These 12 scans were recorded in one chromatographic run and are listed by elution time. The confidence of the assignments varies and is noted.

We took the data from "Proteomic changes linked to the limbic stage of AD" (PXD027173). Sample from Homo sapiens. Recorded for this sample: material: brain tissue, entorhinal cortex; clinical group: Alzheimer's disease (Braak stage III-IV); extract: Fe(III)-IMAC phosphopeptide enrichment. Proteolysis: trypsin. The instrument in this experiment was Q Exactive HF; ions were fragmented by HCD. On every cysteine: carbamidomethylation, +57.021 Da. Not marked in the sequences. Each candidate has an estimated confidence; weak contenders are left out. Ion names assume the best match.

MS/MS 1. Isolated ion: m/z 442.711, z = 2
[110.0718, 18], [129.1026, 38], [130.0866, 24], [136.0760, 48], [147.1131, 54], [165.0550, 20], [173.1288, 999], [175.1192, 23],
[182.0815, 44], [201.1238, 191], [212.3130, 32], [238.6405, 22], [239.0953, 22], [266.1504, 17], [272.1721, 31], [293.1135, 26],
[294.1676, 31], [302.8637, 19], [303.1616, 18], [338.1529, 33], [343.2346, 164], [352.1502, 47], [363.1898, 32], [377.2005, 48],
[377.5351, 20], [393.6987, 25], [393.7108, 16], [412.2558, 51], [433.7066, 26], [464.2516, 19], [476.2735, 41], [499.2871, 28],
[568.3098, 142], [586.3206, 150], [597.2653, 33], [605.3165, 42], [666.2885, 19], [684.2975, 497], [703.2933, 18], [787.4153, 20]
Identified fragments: 147.11 is y1 +K, 343.23 is y3 +PV, 597.27 is y5 +SS[+79.9663], 684.30 is y6 +S, 201.12 is b2 +SL, 129.10 is y1-18, 130.09 is y1-17, 412.26 is y4-98, 499.29 is y5-98, 586.32 is y6-98, 666.29 is y6-18, 173.13 is a2, 433.71 is prec-18^2
Plausible peptides:
1) SLSSS[+79.9663]PVK (highly likely, 95%)
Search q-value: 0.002; Protein: Cdc42 effector protein 4 (CDC42EP4, Q9H3Q1); Residues: 138-145

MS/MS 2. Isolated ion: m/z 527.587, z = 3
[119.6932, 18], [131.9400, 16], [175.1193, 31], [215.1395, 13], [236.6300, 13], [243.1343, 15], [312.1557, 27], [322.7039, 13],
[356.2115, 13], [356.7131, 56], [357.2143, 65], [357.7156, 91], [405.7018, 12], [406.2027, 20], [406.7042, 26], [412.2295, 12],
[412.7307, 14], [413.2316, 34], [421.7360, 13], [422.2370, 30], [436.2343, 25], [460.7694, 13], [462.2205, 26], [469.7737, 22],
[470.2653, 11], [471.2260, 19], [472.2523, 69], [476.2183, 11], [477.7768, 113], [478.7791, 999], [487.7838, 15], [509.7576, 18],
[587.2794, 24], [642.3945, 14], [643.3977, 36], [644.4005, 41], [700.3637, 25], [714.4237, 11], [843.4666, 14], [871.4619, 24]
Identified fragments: 175.12 is y1 +R, 472.25 is y4 +PAE, 236.63 is y4^2, 587.28 is y5 +D, 700.36 is y6 +L
Plausible peptides:
1) RKSQDS[+79.9663]VLDPAER (more likely than not, 70%)
2) RKS[+79.9663]QDSVLDPAER (less likely, 20%)
Protein: Microtubule-actin cross-linking factor 1, isoforms 1/2/3/4/5 (MACF1, Q9UPN3); Residues: 55-67

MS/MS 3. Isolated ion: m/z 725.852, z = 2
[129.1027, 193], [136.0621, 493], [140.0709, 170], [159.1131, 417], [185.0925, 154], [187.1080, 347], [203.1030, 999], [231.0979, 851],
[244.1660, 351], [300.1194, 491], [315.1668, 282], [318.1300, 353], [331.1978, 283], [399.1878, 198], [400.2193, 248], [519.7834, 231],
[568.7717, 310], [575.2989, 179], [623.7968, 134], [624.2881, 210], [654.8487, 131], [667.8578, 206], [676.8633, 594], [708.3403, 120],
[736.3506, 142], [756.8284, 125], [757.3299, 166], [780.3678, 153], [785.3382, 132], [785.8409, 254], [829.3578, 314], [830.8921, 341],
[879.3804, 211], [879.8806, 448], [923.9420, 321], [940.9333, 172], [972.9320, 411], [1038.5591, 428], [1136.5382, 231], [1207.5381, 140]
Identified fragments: 244.17 is y2 +PK, 1136.54 is y9, 568.77 is y9^2, 187.11 is b2 +SV, 315.17 is b3 +Q, 1207.54 is b10, 129.10 is y1-18, 1038.56 is y9-98, 519.78 is y9-98^2, 623.80 is y10-18^2, 624.29 is y10-17^2, 159.11 is a2, 676.86 is prec-98^2
Plausible peptides:
1) SVQPTS[+79.9663]EERIPK (more likely than not, 65%)
2) SVQPT[+79.9663]SEERIPK (less likely, 25%)
Protein: Septin-9 (SEPTIN9, Q9UHD8); Residues: 327-338

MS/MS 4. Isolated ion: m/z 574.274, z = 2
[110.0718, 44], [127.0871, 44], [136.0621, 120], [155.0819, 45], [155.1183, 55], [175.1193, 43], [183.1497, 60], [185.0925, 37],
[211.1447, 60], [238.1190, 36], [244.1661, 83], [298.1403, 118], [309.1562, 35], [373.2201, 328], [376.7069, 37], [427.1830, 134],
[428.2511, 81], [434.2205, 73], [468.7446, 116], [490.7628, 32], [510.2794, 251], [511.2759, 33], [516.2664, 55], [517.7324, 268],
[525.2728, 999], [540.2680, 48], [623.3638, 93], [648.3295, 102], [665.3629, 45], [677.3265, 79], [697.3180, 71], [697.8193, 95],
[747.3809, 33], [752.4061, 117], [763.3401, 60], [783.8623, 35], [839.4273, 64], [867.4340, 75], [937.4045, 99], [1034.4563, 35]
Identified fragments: 244.17 is y2 +PK, 428.25 is y4 +PS, 763.34 is y7 +PAS[+79.9663], 937.40 is y9 +SS, 1034.46 is y10 +P, 517.73 is y10^2, 211.14 is b2 +LP, 665.36 is y7-98, 839.43 is y9-98, 468.74 is y10-98^2, 183.15 is a2
Plausible peptides:
1) LPSSPAS[+79.9663]PSPK (highly likely, 95%)
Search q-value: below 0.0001; Protein: Band 4.1-like protein 1 (EPB41L1, Q9H4G0); Residues: 538-548

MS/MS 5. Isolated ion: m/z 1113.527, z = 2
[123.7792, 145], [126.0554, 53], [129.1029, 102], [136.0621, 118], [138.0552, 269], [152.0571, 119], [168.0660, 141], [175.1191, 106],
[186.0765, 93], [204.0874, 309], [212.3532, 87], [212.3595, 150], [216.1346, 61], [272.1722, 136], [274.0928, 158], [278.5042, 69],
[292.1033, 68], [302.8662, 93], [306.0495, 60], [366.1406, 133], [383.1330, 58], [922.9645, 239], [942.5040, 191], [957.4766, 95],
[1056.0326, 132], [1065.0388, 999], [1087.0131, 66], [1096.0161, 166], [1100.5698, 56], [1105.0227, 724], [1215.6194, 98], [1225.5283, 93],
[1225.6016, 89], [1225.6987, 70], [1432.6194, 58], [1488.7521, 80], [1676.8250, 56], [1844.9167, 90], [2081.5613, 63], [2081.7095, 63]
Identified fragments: 175.12 is y1 +R, 272.17 is y2 +P, 942.50 is y9, 1100.57 is y11 +GT, 216.13 is b2 +SK, 383.13 is b3 +S[+79.9663]
Plausible peptides:
1) SKS[+79.9663]PASTSSVNGTPGSQLSTPR (more likely than not, 80%)

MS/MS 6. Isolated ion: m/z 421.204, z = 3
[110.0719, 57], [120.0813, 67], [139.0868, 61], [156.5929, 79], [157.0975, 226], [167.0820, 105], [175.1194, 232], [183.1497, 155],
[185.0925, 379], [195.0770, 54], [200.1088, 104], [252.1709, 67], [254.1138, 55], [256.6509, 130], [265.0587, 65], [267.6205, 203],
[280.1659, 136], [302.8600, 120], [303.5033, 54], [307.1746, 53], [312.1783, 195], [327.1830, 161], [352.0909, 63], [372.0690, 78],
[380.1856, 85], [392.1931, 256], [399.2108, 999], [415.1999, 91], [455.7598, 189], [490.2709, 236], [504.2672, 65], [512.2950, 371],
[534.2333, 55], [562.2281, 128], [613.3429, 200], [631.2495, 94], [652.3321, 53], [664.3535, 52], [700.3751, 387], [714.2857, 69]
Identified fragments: 175.12 is y1 +R, 312.18 is y2 +H, 156.59 is y2^2, 399.21 is y3 +S, 200.11 is y3^2, 512.30 is y4 +L, 256.65 is y4^2, 613.34 is y5 +T, 307.17 is y5^2, 700.38 is y6 +S, 455.76 is y8^2 +PI, 392.19 is y10^3 +PS[+79.9663], 185.09 is b2 +SP, 352.09 is b3 +S[+79.9663], 562.23 is b5 +PI, 490.27 is y9-98^2, 167.08 is b2-18, 254.11 is b3-98, 631.25 is b6-18, 652.33 is b7-98, 157.10 is a2, 534.23 is a5, 415.20 is prec-18^3, 265.06 is internal-PS[+79.9663], 110.07 is imm(H)
Plausible peptides:
1) SPS[+79.9663]PISTLSHR (more likely than not, 70%)
2) S[+79.9663]PSPISTLSHR (less likely, 25%)
Protein: Metabotropic glutamate receptor 5 (GRM5, P41594); Residues: 1018-1028

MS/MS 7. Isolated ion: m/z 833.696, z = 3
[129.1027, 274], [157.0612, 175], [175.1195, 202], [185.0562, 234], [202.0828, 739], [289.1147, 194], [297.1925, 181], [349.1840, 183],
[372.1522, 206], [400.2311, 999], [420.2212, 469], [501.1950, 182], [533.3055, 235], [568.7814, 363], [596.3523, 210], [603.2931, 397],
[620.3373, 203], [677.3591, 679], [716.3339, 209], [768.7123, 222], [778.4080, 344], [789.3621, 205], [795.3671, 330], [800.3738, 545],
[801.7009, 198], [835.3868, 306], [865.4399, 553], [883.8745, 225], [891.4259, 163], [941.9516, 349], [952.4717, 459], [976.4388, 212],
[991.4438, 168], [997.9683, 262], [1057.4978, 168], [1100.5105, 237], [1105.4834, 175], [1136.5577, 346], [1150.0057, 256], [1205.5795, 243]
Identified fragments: 175.12 is y1 +R, 349.18 is y3 +SS, 420.22 is y4 +A, 533.31 is y5 +I, 620.34 is y6 +S, 677.36 is y7 +G, 778.41 is y8 +T, 865.44 is y9 +S, 952.47 is y10 +S, 1136.56 is y12 +PS, 568.78 is y12^2, 716.33 is y14^2 +KS[+79.9663], 800.37 is y16^2 +PA, 883.87 is y17^2 +S[+79.9663], 202.08 is b2 +SN, 289.11 is b3 +S, 1205.58 is y13-98, 603.29 is y13-98^2, 891.43 is y18-98^2, 941.95 is y19-98^2, 1100.51 is y22-98^2, 185.06 is b2-17, 372.15 is b4-18, 501.20 is b5-18, 991.44 is b20-98^2, 297.19 is internal-PAK
Plausible peptides:
1) SNSTETLS[+79.9663]PAKS[+79.9663]PSSSTGSIASSR (almost certain, 99%)
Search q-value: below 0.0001; Protein: Disintegrin and metalloproteinase domain-containing protein 22 (ADAM22, Q9P0K1); Residues: 855-878

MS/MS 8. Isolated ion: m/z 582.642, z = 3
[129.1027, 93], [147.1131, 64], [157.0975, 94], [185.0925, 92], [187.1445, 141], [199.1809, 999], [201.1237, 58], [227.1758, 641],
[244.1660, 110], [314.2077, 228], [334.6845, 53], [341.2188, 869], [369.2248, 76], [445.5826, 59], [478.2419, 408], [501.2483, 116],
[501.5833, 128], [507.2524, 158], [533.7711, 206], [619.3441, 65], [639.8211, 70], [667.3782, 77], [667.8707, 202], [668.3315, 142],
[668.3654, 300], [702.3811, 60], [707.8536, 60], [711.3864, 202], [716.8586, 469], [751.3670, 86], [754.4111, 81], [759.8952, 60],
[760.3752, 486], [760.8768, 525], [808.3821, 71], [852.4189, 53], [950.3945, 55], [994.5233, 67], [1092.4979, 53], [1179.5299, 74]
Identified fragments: 147.11 is y1 +K, 244.17 is y2 +P, 341.22 is y3 +P, 668.37 is y6 +PTE, 334.68 is y6^2, 639.82 is y11^2, 668.33 is y12^2 +G, 716.86 is y13^2 +P, 478.24 is y13^3, 760.38 is y14^2 +S, 507.25 is y14^3, 227.18 is b2 +LL, 314.21 is b3 +S, 129.10 is y1-18, 619.34 is y12-98^2, 667.87 is y13-98^2, 707.85 is y13-18^2, 711.39 is y14-98^2, 751.37 is y14-18^2, 199.18 is a2, 157.10 is internal-SP-28, 185.09 is internal-SP, 201.12 is internal-LS, 760.88 is y14^2 isotope
Plausible peptides:
1) LLSPGTSKIT[+79.9663]PTEPPK (more likely than not, 70%)
2) LLSPGTS[+79.9663]KITPTEPPK (less likely, 15%)
3) LLSPGT[+79.9663]SKITPTEPPK (less likely, 10%)
Protein: Intersectin-1 (ITSN1, Q15811); Residues: 1135-1150

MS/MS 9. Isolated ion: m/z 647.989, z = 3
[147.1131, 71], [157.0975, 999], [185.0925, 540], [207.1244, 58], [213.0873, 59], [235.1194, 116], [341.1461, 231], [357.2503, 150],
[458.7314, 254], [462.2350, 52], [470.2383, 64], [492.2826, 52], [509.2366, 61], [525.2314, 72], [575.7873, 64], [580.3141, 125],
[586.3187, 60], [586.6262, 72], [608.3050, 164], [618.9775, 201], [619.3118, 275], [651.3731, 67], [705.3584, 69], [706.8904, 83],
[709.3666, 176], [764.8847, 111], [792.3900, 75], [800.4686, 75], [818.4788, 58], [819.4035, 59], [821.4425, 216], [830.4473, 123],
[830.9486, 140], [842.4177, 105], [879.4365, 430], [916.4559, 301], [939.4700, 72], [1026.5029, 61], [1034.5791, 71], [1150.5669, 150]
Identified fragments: 147.11 is y1 +K, 357.25 is y3 +PI, 819.40 is y7, 916.46 is y8 +P, 458.73 is y8^2, 1150.57 is y10 +PH, 575.79 is y10^2, 709.37 is y13^2 +PAV, 879.44 is y16^2 +PDQ, 586.63 is y16^3, 618.98 is y17^3 +P, 185.09 is b2 +SP, 525.23 is b5 +PDQ, 792.39 is b8 +PAV, 1026.50 is b10 +PH, 818.48 is y8-98, 764.88 is y14-17^2, 830.45 is y16-98^2, 157.10 is a2, 207.12 is internal-PH-28, 213.09 is internal-PD, 235.12 is internal-PH, 341.15 is internal-PDQ, 509.24 is internal-PDQPA, 608.31 is internal-PDQPAV, 619.31 is y17^3 isotope, 830.95 is y16-98^2 isotope
Plausible peptides:
1) SPPDQPAVPHPPPST[+79.9663]PIK (about even, 55%)
2) SPPDQPAVPHPPPS[+79.9663]TPIK (less likely, 35%)
Protein: Alpha-adducin (ADD1, P35611); Residues: 600-617

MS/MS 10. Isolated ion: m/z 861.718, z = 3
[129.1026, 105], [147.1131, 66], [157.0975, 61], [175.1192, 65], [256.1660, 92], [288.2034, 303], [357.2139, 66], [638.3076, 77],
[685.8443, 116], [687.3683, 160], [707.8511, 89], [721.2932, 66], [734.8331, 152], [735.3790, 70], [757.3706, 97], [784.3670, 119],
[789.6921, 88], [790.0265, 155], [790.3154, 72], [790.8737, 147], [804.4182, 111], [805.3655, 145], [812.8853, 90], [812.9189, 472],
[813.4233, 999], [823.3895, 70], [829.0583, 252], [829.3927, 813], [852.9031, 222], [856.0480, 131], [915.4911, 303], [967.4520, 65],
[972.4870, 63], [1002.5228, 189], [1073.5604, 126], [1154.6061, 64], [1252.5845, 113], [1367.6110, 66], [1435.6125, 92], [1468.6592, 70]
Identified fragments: 147.11 is y1 +K, 638.31 is y10^2, 789.69 is y20^3, 129.10 is y1-18, 357.21 is y3-18, 829.06 is prec-98^3, 856.05 is prec-17^3, 790.03 is y20^3 isotope
Plausible peptides:
1) TDGEAS[+79.9663]PLKEAEIREDEEEVEK (about even, 40%)
2) T[+79.9663]DGEASPLKEAEIREDEEEVEK (less likely, 20%)

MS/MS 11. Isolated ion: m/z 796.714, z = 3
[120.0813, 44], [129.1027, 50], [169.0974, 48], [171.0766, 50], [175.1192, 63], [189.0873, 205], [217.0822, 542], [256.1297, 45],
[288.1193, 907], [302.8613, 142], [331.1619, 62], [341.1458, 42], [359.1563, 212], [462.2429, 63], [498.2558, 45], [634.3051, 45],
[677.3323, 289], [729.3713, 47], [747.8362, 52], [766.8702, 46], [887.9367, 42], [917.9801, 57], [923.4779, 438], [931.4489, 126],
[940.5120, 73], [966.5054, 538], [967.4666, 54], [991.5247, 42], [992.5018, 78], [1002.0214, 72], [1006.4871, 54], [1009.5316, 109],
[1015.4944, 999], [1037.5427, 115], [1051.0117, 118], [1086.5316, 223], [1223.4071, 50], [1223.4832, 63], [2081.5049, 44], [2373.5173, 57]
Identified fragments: 175.12 is y1 +R, 729.37 is y5, 923.48 is y7 +PP, 462.24 is y7^2, 766.87 is y13^2, 887.94 is y15^2 +LE, 931.45 is y16^2 +S, 1015.49 is y18^2 +PA, 1051.01 is y19^2 +A, 1086.53 is y20^2 +A, 217.08 is b2 +SE, 288.12 is b3 +A, 359.16 is b4 +A, 992.50 is y8-98, 917.98 is y17-98^2, 966.51 is y18-98^2, 1006.49 is y18-18^2, 1002.02 is y19-98^2, 1037.54 is y20-98^2, 341.15 is b4-18, 189.09 is a2, 331.16 is a4, 169.10 is internal-AP, 256.13 is internal-PAS, 498.26 is internal-PASLE, 120.08 is imm(F)
Plausible peptides:
1) SEAAPASLEGGSLKS[+79.9663]PPPFFYR (highly likely, 95%)
2) SEAAPASLEGGS[+79.9663]LKSPPPFFYR (less likely, 5%)
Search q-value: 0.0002; Protein: Protein phosphatase Slingshot homolog 1 (SSH1, Q8WYL5); Residues: 883-904

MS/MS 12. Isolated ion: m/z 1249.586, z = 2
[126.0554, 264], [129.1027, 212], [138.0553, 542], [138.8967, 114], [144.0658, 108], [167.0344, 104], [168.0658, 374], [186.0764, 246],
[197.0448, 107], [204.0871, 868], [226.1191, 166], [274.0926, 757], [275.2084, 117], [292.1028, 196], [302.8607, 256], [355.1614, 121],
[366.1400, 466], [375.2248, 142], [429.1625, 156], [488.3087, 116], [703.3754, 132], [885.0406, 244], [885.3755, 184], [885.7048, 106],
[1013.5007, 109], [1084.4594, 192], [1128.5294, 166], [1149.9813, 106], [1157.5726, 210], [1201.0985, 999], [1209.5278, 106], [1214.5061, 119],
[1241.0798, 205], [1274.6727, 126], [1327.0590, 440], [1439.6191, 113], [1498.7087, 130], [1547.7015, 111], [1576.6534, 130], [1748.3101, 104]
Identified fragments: 375.22 is y3 +IDK, 488.31 is y4 +I, 129.10 is y1-18, 226.12 is b3-18, 1013.50 is b19-98^2, 1241.08 is prec-17^2
Plausible peptides:
1) VSGDDVIEKDS[+79.9663]PESPFEVIIDK (less likely, 35%)
2) VSGDDVIEKDSPES[+79.9663]PFEVIIDK (less likely, 20%)